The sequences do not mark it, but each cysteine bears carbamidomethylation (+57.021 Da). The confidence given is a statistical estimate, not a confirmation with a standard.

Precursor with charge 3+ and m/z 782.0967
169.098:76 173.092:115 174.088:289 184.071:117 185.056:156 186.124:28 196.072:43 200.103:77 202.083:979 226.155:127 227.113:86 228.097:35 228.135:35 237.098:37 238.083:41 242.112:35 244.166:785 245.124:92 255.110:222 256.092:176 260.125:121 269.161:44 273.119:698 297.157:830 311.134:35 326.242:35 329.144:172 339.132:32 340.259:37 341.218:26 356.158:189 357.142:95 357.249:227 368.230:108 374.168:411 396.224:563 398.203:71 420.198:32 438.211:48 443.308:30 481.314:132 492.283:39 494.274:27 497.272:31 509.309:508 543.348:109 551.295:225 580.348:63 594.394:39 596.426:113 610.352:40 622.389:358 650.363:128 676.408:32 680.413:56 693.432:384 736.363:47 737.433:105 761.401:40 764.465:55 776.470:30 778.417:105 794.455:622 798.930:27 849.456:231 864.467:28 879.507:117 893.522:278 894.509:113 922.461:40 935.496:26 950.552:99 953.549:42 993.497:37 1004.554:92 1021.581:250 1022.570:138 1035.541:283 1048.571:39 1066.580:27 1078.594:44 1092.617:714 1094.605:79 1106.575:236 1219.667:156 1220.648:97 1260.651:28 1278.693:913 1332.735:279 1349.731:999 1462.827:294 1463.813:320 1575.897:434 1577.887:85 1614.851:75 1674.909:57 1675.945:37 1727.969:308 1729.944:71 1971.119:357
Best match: NSATPAQVLLAWAQVGGHSVIPK
Probability: 0.99
Other candidates: none
Modifications: none | Bonds covered: 16 of 22 | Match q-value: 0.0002 | Precursor neutral mass: 2343.268 Da
Matched peaks: 169.098 -> internal-PA; 173.092 -> internal-AT; 174.088 -> a2; 184.071 -> b2-H2O; 185.056 -> b2-NH3; 200.103 -> internal-AQ; 202.083 -> b2; 226.155 -> y2-H2O; 228.135 -> internal-QV; 242.112 -> internal-SAT-H2O; 244.166 -> y2; 245.124 -> a3; 255.110 -> b3-H2O; 256.092 -> b3-NH3; 260.125 -> internal-SAT; 273.119 -> b3; 297.157 -> internal-PAQ; 326.242 -> internal-VLL; 341.218 -> internal-QVL; 356.158 -> b4-H2O; 357.142 -> b4-NH3; 357.249 -> y3; 374.168 -> b4; 396.224 -> internal-PAQV; 398.203 -> internal-TPAQ; 509.309 -> internal-PAQVL; 543.348 -> y5; 622.389 -> internal-PAQVLL; 680.413 -> y6; 737.433 -> y7; 794.455 -> y8; 864.467 -> b9-H2O; 893.522 -> y9; 1004.554 -> y10-NH3; 1021.581 -> y10; 1048.571 -> b11-H2O; 1066.580 -> b11; 1092.617 -> y11; 1278.693 -> y12; 1349.731 -> y13; 1462.827 -> y14; 1575.897 -> y15; 1971.119 -> y19

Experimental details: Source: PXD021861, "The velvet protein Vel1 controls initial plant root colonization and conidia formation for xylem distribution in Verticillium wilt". Derived from Verticillium dahliae JR2. Experimental condition: strain: JR2; material: mycelium; medium: potato dextrose medium; time: 72 h growth; extract: GFP-Trap affinity pull-down. Enzymatic digestion was performed using trypsin. MS/MS acquired on Q Exactive HF. Peaks come from MaxQuant's processed lists, in which most multiply charged fragments are given as 1+.